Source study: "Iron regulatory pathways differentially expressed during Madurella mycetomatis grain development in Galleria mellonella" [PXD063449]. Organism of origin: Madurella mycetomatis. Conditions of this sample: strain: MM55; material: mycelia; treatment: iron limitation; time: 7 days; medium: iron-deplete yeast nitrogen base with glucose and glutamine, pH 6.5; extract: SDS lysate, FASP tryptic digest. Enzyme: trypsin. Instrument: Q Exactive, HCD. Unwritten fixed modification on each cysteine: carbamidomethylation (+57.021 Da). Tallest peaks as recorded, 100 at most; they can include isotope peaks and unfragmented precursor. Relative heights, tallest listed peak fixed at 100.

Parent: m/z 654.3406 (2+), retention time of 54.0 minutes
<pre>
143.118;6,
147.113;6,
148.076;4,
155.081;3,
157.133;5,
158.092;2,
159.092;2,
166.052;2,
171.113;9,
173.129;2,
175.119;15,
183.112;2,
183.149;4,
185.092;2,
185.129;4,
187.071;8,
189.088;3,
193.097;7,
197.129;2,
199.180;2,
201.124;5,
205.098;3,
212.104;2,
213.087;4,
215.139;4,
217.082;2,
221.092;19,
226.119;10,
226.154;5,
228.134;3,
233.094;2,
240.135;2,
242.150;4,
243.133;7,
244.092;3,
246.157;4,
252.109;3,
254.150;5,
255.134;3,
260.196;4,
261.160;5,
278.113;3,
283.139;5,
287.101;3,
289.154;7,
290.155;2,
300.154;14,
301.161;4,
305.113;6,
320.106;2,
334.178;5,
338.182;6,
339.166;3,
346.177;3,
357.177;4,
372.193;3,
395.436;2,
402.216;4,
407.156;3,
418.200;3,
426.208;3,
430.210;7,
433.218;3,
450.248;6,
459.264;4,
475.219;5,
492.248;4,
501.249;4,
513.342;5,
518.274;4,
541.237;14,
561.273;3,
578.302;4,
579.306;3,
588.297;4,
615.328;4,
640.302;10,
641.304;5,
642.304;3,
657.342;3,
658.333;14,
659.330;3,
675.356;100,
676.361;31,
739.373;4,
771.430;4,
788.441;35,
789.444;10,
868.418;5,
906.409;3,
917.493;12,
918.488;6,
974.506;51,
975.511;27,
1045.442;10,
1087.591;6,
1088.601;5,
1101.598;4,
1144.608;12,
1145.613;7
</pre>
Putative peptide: YGLGELPQGFAR (0.99)
PTMs: none
Elemental formula: C60H90N16O17
Protein: Rab GDP dissociation inhibitor (MMYC01_210451, A0A175VNN4)
Protein positions: 241-252
Taxon: Madurella mycetomatis
Peptide ends: one end was not made by the enzyme
Order not fixed by the main ion series: G9-F10
Peak assignments:
675.356 y6
974.506 y9
788.441 y7
676.361 y6 iso1
975.511 y9 iso1
221.092 b2
175.119 y1
658.333 y6-17
300.154 LGE internal
1144.608 y11
917.493 y8
226.119 PQ internal
789.444 y7 iso1
171.113 GL internal
187.071 GE internal
243.133 EL internal
193.097 a2
1145.613 y11 iso1
430.210 PQGF internal
1087.591 y10
338.182 y6(2+)
450.248 y4
143.118 GL-28 internal
283.139 PQG internal
334.178 b3
1088.601 y10 iso1
215.139 EL-28 internal
246.157 y2
357.177 GLGE internal
578.302 y5
501.249 PQGFA internal
561.273 y5-17
205.098 GF internal
579.306 y5 iso1
228.134 GLG internal
433.218 y4-17
158.092 y1-17